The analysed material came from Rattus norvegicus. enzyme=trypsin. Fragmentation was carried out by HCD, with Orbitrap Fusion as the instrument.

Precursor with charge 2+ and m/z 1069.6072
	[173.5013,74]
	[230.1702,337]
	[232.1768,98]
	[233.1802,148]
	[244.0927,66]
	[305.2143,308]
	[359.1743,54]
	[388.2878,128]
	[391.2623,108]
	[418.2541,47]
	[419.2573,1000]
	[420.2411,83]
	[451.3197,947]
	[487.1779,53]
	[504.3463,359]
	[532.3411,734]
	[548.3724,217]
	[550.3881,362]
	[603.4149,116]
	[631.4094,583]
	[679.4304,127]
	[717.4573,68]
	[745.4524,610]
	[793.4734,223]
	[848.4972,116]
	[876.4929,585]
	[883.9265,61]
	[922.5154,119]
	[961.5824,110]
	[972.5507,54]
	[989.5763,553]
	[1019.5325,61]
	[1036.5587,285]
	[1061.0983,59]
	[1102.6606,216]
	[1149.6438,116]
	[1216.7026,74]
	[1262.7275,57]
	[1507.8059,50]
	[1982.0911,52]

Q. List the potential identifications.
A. [TMTpro]-NIVNMLINENEVK[TMTpro] (almost certain, 99%)

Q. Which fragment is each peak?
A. 451.3197 -> y1 | 550.3881 -> y2 | 679.4304 -> y3 | 793.4734 -> y4 | 922.5154 -> y5 | 1036.5587 -> y6 | 1149.6438 -> y7 | 1262.7275 -> y8 | 1507.8059 -> y10 | 419.2573 -> b1 | 532.3411 -> b2 | 631.4094 -> b3 | 745.4524 -> b4 | 876.4929 -> b5 | 989.5763 -> b6 | 1102.6606 -> b7 | 1216.7026 -> b8 | 1019.5325 -> y6-17 | 972.5507 -> b6-17 | 391.2623 -> a1 | 504.3463 -> a2 | 603.4149 -> a3 | 717.4573 -> a4 | 848.4972 -> a5 | 961.5824 -> a6 | 1061.0983 -> prec-17^2+ | 244.0927 -> int. NE | 359.1743 -> int. NML | 487.1779 -> int. NENE | 305.2143 -> intact tag

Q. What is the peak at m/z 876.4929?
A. mz=876.4929; ion=b5; description=the first 5 residues (NIVNM), charge 1+

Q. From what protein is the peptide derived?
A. Dishevelled associated activator of morphogenesis 2 (Daam2, A0A0G2K988), residues 430 to 442.

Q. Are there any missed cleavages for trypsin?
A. Count: 0.

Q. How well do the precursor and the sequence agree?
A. m/z calculated: 1069.6104. Resulting error: -3.0 ppm.